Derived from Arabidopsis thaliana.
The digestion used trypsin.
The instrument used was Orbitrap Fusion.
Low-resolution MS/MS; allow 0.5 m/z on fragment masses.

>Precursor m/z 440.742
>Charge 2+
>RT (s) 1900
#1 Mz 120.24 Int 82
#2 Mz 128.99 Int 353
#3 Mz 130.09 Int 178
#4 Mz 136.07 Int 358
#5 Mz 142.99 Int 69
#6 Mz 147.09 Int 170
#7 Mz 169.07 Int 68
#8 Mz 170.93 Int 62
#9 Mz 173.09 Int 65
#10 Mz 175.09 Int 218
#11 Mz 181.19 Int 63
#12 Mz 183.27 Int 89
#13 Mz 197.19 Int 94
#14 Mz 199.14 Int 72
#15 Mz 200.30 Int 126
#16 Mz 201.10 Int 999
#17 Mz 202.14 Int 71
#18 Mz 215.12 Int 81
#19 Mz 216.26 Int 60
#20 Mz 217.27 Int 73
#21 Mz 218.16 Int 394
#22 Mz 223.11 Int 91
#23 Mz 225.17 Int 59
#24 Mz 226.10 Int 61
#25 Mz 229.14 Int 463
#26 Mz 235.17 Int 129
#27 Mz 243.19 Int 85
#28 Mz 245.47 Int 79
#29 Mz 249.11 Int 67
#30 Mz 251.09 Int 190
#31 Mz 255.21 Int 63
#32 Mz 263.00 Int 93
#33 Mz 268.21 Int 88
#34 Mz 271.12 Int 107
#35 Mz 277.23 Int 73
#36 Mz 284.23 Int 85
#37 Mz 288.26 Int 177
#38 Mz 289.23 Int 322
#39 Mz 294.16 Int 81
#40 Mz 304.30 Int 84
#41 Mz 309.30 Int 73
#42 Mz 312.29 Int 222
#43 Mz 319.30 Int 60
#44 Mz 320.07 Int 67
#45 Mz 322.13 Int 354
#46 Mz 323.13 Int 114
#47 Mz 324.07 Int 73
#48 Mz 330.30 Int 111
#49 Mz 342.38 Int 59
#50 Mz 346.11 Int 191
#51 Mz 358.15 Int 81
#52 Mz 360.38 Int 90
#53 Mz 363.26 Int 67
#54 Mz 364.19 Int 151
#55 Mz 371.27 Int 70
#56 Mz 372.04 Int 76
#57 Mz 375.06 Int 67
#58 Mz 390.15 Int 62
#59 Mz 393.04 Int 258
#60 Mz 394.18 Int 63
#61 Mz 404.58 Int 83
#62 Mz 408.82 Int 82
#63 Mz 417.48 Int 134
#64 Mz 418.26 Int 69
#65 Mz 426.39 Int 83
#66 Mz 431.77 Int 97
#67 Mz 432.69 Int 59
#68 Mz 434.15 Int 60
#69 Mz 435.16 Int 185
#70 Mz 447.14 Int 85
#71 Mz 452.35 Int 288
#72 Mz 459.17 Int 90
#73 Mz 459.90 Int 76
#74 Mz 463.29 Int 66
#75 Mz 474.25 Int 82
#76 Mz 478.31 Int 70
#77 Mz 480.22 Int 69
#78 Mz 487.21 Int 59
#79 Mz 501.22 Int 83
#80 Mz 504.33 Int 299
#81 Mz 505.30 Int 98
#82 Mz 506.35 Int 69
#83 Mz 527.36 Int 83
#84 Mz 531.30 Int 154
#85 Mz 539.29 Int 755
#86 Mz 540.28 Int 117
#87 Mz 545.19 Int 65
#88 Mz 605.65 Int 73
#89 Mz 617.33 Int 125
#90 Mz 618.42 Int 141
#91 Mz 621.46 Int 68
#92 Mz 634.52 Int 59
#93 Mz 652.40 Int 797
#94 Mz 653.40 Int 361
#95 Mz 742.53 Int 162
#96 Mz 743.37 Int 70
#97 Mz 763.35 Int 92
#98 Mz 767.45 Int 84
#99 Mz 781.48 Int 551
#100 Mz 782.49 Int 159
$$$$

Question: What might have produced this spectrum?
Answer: VEISYAAK
Confidence in the match: confident, 99%

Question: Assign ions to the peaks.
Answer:
136.07,immonium Y
147.09,y1
201.10,a2
218.16,y2
229.14,b2
289.23,y3
431.77,p-H2O++
452.35,y4
539.29,y5
540.28,y5 M+1
652.40,y6
653.40,y6 M+1
781.48,y7
782.49,y7 M+1